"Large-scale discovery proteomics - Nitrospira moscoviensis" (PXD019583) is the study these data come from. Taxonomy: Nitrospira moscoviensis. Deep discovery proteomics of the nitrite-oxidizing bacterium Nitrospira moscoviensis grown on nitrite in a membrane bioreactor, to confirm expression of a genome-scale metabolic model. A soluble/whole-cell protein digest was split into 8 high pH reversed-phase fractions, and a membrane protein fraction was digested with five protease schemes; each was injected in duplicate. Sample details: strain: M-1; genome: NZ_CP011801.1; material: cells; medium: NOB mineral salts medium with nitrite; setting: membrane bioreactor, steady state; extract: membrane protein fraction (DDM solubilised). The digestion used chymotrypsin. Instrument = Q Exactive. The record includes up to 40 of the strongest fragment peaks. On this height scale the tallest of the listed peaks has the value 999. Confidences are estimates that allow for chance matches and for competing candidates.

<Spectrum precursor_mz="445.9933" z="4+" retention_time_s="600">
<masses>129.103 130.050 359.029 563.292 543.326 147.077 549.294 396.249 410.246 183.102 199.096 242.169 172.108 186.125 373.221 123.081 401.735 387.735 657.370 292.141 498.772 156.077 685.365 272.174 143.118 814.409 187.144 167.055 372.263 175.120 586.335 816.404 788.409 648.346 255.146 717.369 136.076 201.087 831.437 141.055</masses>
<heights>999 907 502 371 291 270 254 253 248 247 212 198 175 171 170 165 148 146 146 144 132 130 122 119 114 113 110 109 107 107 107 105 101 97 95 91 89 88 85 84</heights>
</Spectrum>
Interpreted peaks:
130.050: y(1)-NH3+
147.077: y(1)+
186.125: b(2)+
201.087: y(2)-NH3+
292.141: int(PGH)
401.735: b(8)-NH3++
410.246: b(8)++
685.365: y(6)-H2O+
814.409: y(8)-NH3+
831.437: y(8)+
Best candidate: KGKTLPGHMGAERVTAQ, 90%
Modified residues: none
Mass error: +1.5 ppm
Explained intensity: 28%
Bond coverage: 4 of 16
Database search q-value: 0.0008
Protein: Large ribosomal subunit protein uL3 (rplC, A0A0K2G9U3)
Protein's organism: Nitrospira moscoviensis
Cleavage: one end was not made by the enzyme